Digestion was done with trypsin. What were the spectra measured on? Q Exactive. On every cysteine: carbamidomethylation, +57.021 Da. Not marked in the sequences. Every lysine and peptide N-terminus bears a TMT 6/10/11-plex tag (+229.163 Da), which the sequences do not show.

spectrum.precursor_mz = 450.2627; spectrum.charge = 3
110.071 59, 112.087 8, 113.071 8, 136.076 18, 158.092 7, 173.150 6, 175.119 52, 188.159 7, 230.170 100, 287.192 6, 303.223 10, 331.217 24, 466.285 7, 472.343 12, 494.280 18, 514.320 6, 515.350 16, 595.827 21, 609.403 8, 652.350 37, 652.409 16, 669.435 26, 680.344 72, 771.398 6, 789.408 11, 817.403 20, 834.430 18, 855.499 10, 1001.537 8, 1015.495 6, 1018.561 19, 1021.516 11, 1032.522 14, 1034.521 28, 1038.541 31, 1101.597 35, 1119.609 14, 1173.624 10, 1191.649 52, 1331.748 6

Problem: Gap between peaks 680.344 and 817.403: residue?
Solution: The gap equals 137.059 and corresponds to histidine (H), which has a residue mass of 137.059.

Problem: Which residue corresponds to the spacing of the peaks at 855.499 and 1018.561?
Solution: gap=163.062; residue=tyrosine (Y); residue mass=163.063

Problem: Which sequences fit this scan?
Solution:
- TYGEHKR	99%

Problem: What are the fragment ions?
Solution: {"110.071": "imm(H)", "112.087": "imm(R-NH3)", "136.076": "imm(Y)", "158.092": "y1-NH3", "175.119": "y1", "230.170": "intact tag", "303.223": "a1", "331.217": "b1", "466.285": "a2", "494.280": "b2", "515.350": "y2-NH3", "652.350": "a4", "652.409": "y3-NH3", "669.435": "y3", "680.344": "b4", "789.408": "a5", "817.403": "b5", "855.499": "y5", "1001.537": "y6-NH3", "1018.561": "y6"}

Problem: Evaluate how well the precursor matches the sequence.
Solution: The error is -0.2 ppm, given a calculated m/z of 450.2628.

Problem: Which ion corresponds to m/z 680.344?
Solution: Identity of m/z 680.344: b4 - the first 4 residues (TYGE), charge 1+.

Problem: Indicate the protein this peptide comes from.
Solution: N-acetylneuraminate-9-phosphate synthase (NANS, Q9NR45), residues 80 to 86.

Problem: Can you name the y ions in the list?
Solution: y1, y3, y5 and y6.